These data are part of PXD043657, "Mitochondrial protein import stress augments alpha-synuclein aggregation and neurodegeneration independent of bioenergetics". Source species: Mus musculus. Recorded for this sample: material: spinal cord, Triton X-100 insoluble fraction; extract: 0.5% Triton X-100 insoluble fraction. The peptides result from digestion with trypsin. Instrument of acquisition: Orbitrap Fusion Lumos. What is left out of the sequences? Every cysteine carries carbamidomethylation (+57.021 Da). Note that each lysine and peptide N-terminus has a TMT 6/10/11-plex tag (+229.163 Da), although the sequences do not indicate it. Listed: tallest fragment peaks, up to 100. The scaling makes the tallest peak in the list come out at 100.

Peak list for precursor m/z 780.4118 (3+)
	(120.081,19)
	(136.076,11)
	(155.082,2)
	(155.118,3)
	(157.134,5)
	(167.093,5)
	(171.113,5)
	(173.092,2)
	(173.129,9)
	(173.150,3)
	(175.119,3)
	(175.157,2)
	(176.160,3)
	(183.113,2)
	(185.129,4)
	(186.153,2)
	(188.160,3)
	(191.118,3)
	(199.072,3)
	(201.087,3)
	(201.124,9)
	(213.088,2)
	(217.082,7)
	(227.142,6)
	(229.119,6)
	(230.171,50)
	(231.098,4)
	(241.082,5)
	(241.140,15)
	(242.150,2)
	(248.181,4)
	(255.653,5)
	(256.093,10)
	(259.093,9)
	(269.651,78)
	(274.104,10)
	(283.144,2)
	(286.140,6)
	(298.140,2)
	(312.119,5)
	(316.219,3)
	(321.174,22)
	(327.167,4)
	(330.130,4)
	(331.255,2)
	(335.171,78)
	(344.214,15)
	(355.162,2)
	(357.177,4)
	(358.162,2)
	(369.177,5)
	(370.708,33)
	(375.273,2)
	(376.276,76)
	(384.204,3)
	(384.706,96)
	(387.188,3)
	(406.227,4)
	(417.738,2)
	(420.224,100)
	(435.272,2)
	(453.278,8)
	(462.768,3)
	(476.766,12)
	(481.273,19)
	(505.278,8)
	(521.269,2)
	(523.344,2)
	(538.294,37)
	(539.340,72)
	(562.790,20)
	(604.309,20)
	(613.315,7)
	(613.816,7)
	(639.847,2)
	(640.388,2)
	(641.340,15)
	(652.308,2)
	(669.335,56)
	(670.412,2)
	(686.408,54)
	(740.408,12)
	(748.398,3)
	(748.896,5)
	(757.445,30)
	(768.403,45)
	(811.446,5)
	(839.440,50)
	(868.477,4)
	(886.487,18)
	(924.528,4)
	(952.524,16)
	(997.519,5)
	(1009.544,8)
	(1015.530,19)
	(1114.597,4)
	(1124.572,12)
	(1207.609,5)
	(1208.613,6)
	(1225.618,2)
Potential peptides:
- NHGMVALGDTVEEAFYK: 0.99
Monoisotopic mass: 2338.2033 Da | Mass error: +4.4 ppm | Bond coverage: 16 of 16 | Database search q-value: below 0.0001 | Source protein: Beta-adducin (Add2, Q9QYB8) | Stretches of unproven order: none
Peak assignments: y1 at 376.276, y2 at 539.340, y3 at 686.408, y4 at 757.445, y5 at 886.487, y6 at 1015.530, y7 at 1114.597, b1 at 344.214, b2 at 481.273, b2++ at 241.140, b3 at 538.294, b3++ at 269.651, b4 at 669.335, b4++ at 335.171, b5 at 768.403, b5++ at 384.706, b6 at 839.440, b6++ at 420.224, b7 at 952.524, b7++ at 476.766, b8 at 1009.544, b8++ at 505.278, b9 at 1124.572, b9++ at 562.790, b10 at 1225.618, b10++ at 613.315, y5-H2O at 868.477, y6-H2O at 997.519, b3-NH3 at 521.269, b4-NH3 at 652.308, b10-H2O at 1207.609, b10-H2O++ at 604.309, a1 at 316.219, a2 at 453.278, a4 at 641.340, a5 at 740.408, a6 at 811.446, a7 at 924.528, int AL-CO at 157.134, int VA at 171.113, int EA-CO at 173.092, int TV-CO at 173.129, int TV-H2O at 183.113, int AL at 185.129, int DT-H2O at 199.072, int EA at 201.087, int TV at 201.124, int DT at 217.082, int VE at 229.119, int EE-CO at 231.098, int EE-H2O at 241.082, int ALG at 242.150, int GDT-H2O at 256.093, int EE at 259.093, int GDT at 274.104, int LGD at 286.140, int EEA-H2O at 312.119, int EEA at 330.130, int ALGD at 357.177, int VEE at 358.162, int LGDT at 387.188, immonium F at 120.081, immonium Y at 136.076, tag ion at 230.171, b10++ iso1 at 613.816, b10-H2O iso1 at 1208.613